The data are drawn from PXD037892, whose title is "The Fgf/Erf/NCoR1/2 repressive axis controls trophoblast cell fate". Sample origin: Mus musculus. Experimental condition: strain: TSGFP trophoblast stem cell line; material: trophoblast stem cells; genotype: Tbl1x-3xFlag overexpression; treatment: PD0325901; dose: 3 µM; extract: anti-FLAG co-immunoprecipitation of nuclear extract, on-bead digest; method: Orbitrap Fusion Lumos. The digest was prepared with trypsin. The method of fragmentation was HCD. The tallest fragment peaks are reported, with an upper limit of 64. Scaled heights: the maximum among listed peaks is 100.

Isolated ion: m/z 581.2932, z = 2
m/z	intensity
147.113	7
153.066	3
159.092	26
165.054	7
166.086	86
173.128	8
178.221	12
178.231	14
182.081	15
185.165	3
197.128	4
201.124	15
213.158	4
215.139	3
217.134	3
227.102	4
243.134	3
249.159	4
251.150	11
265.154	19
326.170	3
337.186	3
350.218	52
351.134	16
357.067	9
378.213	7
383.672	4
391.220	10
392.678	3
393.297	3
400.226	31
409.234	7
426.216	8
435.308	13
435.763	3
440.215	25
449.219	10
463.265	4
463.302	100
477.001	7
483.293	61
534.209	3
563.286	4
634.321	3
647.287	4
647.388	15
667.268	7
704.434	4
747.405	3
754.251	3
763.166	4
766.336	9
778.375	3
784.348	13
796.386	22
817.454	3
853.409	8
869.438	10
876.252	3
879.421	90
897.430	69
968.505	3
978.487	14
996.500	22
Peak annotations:
mz,ion
166.086,y1
173.128,int TV-28
185.165,a2
201.124,int TV
213.158,b2
251.150,int HL
265.154,y2
350.218,b3
435.308,a4
440.215,b8-18^2
449.219,b8^2
463.302,b4
534.209,int PSC(+45.99)TV
647.388,b6
778.375,b7-18
796.386,b7
869.438,a8
879.421,b8-18
897.430,b8
968.505,a9
978.487,b9-18
996.500,b9
ID: LVHLPSC(+45.99)TVF
P(correct): 0.99
Formula: C53H84N12O13S2 | Calculated mass: 1160.5722 Da | Error: -0.3 ppm | Matched intensity: 63% | Bond coverage: 7 of 9 | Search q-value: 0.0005 | Organism: Mus musculus | Measured neutral mass: 1160.572 Da | Order not fixed by the main ion series: L1-V2, P5-S6